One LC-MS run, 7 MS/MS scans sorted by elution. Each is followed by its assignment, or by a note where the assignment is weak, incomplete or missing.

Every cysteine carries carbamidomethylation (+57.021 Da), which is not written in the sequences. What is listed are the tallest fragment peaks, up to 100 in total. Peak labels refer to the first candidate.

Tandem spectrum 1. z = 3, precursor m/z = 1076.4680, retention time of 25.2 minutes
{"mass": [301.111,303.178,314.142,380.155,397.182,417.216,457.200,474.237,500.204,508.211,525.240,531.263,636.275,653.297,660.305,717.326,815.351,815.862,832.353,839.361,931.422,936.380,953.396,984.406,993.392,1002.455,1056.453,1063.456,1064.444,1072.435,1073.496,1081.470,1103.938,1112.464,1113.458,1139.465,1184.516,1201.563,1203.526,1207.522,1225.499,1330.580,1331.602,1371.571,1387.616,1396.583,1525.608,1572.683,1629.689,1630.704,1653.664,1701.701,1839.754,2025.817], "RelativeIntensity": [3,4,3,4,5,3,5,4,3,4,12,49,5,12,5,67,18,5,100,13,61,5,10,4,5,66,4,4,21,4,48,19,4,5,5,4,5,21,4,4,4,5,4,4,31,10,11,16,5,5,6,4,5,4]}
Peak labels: 303.178 -> y2 +QR | 417.216 -> y3 +N | 474.237 -> y4 +G | 531.263 -> y5 +G | 660.305 -> y6 +E | 717.326 -> y7 +G | 832.353 -> y8 +D | 931.422 -> y9 +V | 1002.455 -> y10 +A | 1073.496 -> y11 +A | 1201.563 -> y12 +Q | 1330.580 -> y13 +E | 1387.616 -> y14 +G | 1572.683 -> y16 +GQ | 397.182 -> b5 | 525.240 -> b6 +Q | 653.297 -> b7 +Q | 839.361 -> b9 +GE | 953.396 -> b10 +N | 1081.470 -> b12 +GA | 1225.499 -> b14 +GS | 1396.583 -> b16 +GN | 1525.608 -> b17 +E | 1653.664 -> b19 +GA | 1056.453 -> y11-NH3 | 1184.516 -> y12-NH3 | 380.155 -> b5-NH3 | 508.211 -> b6-NH3 | 636.275 -> b7-NH3 | 936.380 -> b10-NH3 | 993.392 -> b11-NH3 | 1063.456 -> b12-H2O | 1064.444 -> b12-NH3 | 1207.522 -> b14-H2O | 301.111 -> internal-GEN
ID: GPGGQQQGENGAGSGNEGAGQGEQAAVDGEGGNQR selected as M+2
Assignment confidence: near certain
Other candidates: n/a
Modifications: none
Bond coverage: 23 of 34

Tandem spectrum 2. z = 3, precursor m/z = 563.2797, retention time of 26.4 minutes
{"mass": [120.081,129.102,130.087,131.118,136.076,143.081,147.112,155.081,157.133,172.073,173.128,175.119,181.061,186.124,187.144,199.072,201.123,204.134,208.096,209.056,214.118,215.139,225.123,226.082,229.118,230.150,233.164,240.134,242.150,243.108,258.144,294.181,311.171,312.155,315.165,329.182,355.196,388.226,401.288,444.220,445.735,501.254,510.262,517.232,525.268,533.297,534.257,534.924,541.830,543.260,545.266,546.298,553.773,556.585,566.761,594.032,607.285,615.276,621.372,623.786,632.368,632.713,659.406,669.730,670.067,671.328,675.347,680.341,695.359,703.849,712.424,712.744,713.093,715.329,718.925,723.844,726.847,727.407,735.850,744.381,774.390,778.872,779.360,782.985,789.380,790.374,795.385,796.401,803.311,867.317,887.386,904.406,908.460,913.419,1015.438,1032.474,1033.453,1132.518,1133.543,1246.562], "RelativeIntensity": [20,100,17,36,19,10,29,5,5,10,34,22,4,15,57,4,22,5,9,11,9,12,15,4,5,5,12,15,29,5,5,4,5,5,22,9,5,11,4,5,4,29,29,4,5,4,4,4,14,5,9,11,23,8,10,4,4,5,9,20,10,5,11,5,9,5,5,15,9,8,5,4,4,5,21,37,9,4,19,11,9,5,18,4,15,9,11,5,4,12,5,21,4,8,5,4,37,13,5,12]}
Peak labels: 147.112 -> y1 +K | 546.298 -> y4 +ENR | 675.347 -> y5 +E | 789.380 -> y6 +N | 904.406 -> y7 +N(deam) | 1033.453 -> y8 +E | 517.232 -> y8^2+ | 1132.518 -> y9 +V | 566.761 -> y9^2+ | 1246.562 -> y10 +N | 623.786 -> y10^2+ | 723.844 -> y12^2+ +SI | 242.150 -> b2 +LQ | 329.182 -> b3 +S | 129.102 -> y1-H2O | 130.087 -> y1-NH3 | 887.386 -> y7-NH3 | 1015.438 -> y8-H2O | 615.276 -> y10-NH3^2+ | 671.328 -> y11-H2O^2+ | 715.329 -> y12-NH3^2+ | 778.872 -> y13-H2O^2+ | 779.360 -> y13-NH3^2+ | 225.123 -> b2-NH3 | 311.171 -> b3-H2O | 312.155 -> b3-NH3 | 315.165 -> internal-SIN
ID: LQSINVEN(deam)NEENRK
Assignment confidence: likely
Other candidates: LQSINVENN(deam)EENRK - long shot
These differ only in where the modification sits.
From protein: Fructose-bisphosphate aldolase (100118253, A0A7M7Q3V4)
Species: Nasonia vitripennis

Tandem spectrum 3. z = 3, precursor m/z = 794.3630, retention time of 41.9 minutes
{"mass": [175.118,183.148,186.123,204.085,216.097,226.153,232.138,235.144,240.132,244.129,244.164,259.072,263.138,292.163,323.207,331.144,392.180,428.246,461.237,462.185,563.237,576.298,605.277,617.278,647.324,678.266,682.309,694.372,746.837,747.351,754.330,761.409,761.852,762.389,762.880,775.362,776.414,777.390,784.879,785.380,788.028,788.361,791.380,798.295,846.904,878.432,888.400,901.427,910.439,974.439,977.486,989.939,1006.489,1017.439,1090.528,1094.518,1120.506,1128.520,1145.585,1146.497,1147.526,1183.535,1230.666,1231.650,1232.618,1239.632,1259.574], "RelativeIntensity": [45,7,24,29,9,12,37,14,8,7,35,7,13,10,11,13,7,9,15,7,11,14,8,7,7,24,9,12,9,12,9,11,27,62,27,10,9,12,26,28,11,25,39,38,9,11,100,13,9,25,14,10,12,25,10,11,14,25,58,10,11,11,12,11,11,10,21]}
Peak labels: 175.118 -> y1 +R | 232.138 -> y2 +G | 563.237 -> y5 +ESD | 678.266 -> y6 +D | 888.400 -> y8 +PL | 1017.439 -> y9 +E | 1146.497 -> y10 +E | 1259.574 -> y11 +L | 791.380 -> y14^2+ +PPK | 292.163 -> b2 +KY | 798.295 -> b6 | 1120.506 -> b9 +PPK | 846.904 -> y15-H2O^2+ | 788.028 -> parent-NH3^3+ | 323.207 -> internal-PPK | 694.372 -> internal-PPKLEE | 788.361 -> parent-NH3^3+ isotope
ID: KYDM(ox)DEPPKLEEPLDESDGR selected as M+2
Assignment confidence: near certain
Other candidates: n/a
Modifications: oxidation on M4
Bond coverage: 10 of 19

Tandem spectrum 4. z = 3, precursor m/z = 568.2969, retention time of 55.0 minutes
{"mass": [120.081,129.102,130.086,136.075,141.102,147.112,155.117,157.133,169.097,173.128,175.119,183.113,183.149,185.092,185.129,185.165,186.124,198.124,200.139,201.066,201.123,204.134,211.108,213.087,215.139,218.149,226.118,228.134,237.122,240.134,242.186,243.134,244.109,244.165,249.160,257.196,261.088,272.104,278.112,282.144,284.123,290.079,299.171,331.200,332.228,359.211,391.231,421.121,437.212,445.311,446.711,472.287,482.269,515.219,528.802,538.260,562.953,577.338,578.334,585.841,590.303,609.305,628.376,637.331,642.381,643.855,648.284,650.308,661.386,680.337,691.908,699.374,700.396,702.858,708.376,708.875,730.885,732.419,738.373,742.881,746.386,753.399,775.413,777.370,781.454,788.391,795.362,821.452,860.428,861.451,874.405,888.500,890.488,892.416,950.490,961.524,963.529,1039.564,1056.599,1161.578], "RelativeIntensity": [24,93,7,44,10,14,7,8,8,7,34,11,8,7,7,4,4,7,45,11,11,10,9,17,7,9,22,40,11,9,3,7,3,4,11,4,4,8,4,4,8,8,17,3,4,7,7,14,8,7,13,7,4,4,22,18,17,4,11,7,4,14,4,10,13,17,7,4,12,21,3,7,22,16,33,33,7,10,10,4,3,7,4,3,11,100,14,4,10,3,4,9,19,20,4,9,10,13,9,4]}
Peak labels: 147.112 -> y1 +K | 204.134 -> y2 +G | 332.228 -> y3 +K | 445.311 -> y4 +L | 661.386 -> y6 +SE | 331.200 -> y6^2+ | 732.419 -> y7 +A | 890.488 -> y9 +SA | 961.524 -> y10 +A | 590.303 -> y11^2+ +W(diox) | 702.858 -> y13^2+ +PQ | 738.373 -> y14^2+ +A | 228.134 -> b2 +NL | 299.171 -> b3 +A | 129.102 -> y1-H2O | 130.086 -> y1-NH3 | 186.124 -> y2-H2O | 1161.578 -> y11-H2O | 211.108 -> b2-NH3 | 282.144 -> b3-NH3 | 200.139 -> a2
ID: NLAPQW(diox)ASAASELKGK
Assignment confidence: very likely
Other candidates: n/a
Modifications: dioxidation on W6
Precursor mass error: +0.2 ppm
Bond coverage: 11 of 15
From protein: Protein disulfide-isomerase A6 homolog (100113567, A0A7M7LJ81)
Species: Nasonia vitripennis

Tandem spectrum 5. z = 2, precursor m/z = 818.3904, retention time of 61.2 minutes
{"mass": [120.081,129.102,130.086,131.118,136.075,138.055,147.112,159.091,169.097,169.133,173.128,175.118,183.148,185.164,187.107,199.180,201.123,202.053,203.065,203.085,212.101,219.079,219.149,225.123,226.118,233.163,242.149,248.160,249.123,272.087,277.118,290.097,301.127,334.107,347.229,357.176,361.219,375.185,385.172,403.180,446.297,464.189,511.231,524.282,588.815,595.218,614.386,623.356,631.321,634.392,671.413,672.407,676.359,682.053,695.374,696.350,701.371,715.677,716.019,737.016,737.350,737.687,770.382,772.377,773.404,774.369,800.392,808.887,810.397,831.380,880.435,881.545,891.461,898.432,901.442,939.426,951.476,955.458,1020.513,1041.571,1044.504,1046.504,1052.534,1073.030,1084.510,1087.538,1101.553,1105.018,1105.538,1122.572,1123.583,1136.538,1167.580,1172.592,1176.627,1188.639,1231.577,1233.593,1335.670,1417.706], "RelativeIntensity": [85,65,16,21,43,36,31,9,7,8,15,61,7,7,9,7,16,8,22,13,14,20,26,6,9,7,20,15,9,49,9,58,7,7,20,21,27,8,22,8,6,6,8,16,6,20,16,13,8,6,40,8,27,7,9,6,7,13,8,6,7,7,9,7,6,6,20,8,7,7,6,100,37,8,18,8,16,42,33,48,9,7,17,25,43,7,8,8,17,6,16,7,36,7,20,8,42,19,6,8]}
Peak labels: 175.118 -> y1 +R | 361.219 -> y3 +SV | 524.282 -> y4 +Y | 623.356 -> y5 +V | 770.382 -> y6 +M(ox) | 898.432 -> y7 +Q | 955.458 -> y8 +G | 1084.510 -> y9 +E | 1231.577 -> y10 +F | 203.065 -> b2 +SD | 290.097 -> b3 +S | 403.180 -> b4 +I | 880.435 -> y7-H2O | 891.461 -> y8-CH4SO | 1020.513 -> y9-CH4SO | 1167.580 -> y10-CH4SO | 272.087 -> b3-H2O | 385.172 -> b4-H2O | 375.185 -> a4 | 120.081 -> F immonium | 136.075 -> Y immonium
ID: SDSIFEGQM(ox)VYSVR selected as M+2
Assignment confidence: very likely
Other candidates: n/a
Modifications: oxidation on M9
Bond coverage: 11 of 13
From protein: Amidophosphoribosyltransferase (100122121, A0A7M7HC93)
Species: Nasonia vitripennis

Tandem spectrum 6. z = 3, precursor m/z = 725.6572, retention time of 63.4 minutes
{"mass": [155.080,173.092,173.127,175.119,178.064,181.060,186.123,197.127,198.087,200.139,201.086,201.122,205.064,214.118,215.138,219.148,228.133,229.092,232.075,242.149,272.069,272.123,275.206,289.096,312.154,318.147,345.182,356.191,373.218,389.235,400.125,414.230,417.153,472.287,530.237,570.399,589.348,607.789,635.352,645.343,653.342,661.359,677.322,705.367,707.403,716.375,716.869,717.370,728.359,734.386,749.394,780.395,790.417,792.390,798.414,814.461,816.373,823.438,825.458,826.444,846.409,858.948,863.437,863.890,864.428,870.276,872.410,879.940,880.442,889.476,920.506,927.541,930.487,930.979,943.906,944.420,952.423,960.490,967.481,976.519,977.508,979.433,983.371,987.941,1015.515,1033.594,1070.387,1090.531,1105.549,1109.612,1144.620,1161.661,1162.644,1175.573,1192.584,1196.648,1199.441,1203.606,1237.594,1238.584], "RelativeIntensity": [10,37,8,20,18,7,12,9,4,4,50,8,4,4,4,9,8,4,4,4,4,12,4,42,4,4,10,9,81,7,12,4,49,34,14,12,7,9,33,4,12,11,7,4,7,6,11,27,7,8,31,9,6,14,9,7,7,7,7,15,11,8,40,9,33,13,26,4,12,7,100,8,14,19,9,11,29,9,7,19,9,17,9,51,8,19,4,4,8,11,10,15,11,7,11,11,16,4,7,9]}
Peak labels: no ion series assigned
ID: none found

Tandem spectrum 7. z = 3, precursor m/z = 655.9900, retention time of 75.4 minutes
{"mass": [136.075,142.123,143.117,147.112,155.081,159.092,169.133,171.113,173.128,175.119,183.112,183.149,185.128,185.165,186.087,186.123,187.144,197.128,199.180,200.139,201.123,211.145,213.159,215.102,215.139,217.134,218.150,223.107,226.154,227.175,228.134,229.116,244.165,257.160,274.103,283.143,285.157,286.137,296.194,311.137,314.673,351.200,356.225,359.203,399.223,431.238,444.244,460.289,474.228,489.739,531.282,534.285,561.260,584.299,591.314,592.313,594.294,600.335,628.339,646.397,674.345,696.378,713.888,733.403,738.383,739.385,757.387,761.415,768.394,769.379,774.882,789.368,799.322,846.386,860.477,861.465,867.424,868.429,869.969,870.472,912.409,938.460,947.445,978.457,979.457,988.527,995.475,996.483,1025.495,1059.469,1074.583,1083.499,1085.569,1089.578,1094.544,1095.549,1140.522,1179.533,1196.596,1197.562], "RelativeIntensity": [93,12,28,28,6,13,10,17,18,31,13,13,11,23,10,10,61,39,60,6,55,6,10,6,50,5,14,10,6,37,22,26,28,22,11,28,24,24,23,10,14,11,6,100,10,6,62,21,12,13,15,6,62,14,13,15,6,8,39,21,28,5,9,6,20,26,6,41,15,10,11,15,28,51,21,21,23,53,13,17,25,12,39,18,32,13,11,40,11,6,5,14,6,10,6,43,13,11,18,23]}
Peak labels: 175.119 -> y1 +R | 359.203 -> y3 +PS | 474.228 -> y4 +D | 561.260 -> y5 +S | 674.345 -> y6 +I | 789.368 -> y7 +D | 846.386 -> y8 +G | 947.445 -> y9 +T | 186.087 -> b3 +AGG | 285.157 -> b4 +V | 584.299 -> b7 +VEA | 1179.533 -> y11-H2O | 938.460 -> y19-H2O^2+ | 257.160 -> a4 | 274.103 -> internal-TGD | 286.137 -> internal-GDI | 399.223 -> internal-VVEA | 136.075 -> Y immonium
ID: AGGVVEAAISYTGDISDPSR selected as M+1
Assignment confidence: near certain
Other candidates: n/a
Modifications: none
Bond coverage: 11 of 19
From protein: Pyruvate carboxylase (100115516, A0A7M7TEM9)
Species: Nasonia vitripennis

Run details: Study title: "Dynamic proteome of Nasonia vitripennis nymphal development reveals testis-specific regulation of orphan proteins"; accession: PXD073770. The sample was prepared from Nasonia vitripennis. Digestion enzyme: trypsin. Which instrument? Q Exactive HF.